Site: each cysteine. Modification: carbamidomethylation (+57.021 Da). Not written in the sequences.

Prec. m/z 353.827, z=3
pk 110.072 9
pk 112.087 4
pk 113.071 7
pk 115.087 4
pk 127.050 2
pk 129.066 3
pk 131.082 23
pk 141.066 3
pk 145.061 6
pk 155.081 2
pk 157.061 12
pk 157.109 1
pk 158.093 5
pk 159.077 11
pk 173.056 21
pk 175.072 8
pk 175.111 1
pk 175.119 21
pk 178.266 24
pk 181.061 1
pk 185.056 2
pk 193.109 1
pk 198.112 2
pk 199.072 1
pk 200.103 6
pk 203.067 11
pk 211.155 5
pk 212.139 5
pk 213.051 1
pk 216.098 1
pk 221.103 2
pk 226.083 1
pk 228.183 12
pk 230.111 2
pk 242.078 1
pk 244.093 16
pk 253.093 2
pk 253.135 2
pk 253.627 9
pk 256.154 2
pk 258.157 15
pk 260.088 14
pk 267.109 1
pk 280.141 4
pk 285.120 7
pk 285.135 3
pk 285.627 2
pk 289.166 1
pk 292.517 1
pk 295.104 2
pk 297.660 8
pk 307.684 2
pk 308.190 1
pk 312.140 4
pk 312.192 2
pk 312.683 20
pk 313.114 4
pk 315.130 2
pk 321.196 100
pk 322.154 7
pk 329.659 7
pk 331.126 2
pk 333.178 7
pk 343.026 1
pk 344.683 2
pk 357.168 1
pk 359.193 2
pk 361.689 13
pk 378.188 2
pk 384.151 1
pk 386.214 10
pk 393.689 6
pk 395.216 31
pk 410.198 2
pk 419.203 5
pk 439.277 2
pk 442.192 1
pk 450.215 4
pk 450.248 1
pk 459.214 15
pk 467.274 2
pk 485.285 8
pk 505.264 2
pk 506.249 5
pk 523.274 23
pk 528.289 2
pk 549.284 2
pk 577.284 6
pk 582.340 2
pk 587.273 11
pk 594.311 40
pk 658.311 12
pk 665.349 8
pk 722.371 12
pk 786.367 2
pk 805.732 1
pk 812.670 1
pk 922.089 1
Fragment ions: 175.119 = y1 +R; 322.154 = y2 +M[Oxidation]; 459.214 = y3 +H; 230.111 = y3 2+; 587.273 = y4 +Q; 658.311 = y5 +A; 329.659 = y5 2+; 786.367 = y7 +GA; 393.689 = y7 2+; 159.077 = b2 +AS; 331.126 = b4 +DG; 157.109 = y1-H2O; 158.093 = y1-NH3; 258.157 = y2-CH4SO; 395.216 = y3-CH4SO; 442.192 = y3-NH3; 198.112 = y3-CH4SO 2+; 523.274 = y4-CH4SO; 285.627 = y4-NH3 2+; 594.311 = y5-CH4SO; 297.660 = y5-CH4SO 2+; 665.349 = y6-CH4SO; 722.371 = y7-CH4SO; 361.689 = y7-CH4SO 2+; 141.066 = b2-H2O; 313.114 = b4-H2O; 384.151 = b5-H2O; 131.082 = a2; 200.103 = int. GAA; 242.078 = int. SDG-H2O; 244.093 = int. DGA; 260.088 = int. SDG; 315.130 = int. DGAA; 110.072 = immonium H; 112.087 = immonium R-NH3
Candidates:
1) ASDGAAQHM[Oxidation]R | very high, 99%
Mods: oxidation on M9 | Formula: C40H66N16O16S | Bond coverage: 8 of 9 | From protein: Hypothetical conserved protein (RHE_CH02340, Q2K7R6) | Measured neutral mass: 1058.459 Da | Order taken from the database: A1-S2

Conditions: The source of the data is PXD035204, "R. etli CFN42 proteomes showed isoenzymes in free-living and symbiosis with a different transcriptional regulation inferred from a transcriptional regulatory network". The analysed material came from Rhizobium etli CFN 42. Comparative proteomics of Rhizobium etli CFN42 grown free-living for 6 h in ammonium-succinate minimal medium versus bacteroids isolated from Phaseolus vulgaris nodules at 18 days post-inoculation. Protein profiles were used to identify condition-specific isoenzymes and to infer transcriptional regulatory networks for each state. Experimental condition: strain: CFN42; material: free-living cells; setting: free-living culture; time: 6 h growth; medium: minimal medium with ammonium chloride and succinate. The sample was digested using trypsin. Mass spectrometer: LTQ. Fragmentation method: HCD.